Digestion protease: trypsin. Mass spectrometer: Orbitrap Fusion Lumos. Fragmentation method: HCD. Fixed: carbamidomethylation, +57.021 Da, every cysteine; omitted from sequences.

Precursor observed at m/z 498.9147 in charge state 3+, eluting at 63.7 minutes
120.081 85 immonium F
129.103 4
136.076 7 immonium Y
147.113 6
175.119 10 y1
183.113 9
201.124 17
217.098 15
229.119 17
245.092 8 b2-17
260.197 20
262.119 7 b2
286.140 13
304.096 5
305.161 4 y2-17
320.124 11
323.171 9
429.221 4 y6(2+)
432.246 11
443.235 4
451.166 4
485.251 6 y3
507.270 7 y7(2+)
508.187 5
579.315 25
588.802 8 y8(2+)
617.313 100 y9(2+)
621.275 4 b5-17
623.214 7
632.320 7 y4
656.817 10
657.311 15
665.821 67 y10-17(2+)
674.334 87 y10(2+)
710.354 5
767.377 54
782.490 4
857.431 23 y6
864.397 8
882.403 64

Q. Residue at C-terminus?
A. That is arginine (R).

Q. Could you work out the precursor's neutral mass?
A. With 1.00728 as the proton mass, (m/z − 1.00728) × 3 = 1493.722 Da.

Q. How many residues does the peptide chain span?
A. 11 residues.

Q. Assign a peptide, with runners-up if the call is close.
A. FNGYRPQFYFR (0.99)

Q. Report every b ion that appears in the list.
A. b2.